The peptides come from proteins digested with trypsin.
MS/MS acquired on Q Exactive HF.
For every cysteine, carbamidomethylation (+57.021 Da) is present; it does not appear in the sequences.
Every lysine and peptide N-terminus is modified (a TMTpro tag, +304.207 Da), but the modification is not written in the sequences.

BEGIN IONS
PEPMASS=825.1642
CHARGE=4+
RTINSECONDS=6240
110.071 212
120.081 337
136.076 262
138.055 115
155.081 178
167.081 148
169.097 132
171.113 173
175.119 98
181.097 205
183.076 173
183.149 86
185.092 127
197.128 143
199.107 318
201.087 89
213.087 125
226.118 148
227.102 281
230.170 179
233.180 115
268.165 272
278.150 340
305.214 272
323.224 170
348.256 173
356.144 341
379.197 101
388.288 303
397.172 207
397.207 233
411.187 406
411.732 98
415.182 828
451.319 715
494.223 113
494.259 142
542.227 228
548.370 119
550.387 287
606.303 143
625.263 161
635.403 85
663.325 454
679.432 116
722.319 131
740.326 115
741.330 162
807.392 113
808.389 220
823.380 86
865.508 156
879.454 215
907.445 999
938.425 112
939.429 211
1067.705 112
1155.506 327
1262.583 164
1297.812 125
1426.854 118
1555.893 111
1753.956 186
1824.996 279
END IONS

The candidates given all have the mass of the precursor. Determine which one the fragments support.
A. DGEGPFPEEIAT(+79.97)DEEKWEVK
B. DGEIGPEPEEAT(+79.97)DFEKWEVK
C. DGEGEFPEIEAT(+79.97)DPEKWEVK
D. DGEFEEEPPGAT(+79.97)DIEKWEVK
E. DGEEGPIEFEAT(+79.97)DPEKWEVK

A
The number of matched b and y ions is 11 for A, 7 for B, 9 for C, 7 for D and 7 for E.

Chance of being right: 99%
Interpreted peaks:
- b6, 907.445
- y1, 451.319
- b4, 663.325
- int(PEE), 356.144
- immonium F, 120.081
- y2, 550.387
- y10-H3PO4, 1824.996
- whole tag, 305.214
- a6, 879.454
- y9-H3PO4, 1753.956
- b9, 1262.583
- y4, 865.508
- b3, 606.303
- y5, 1297.812
- y6, 1426.854
- y3, 679.432
- y7, 1555.893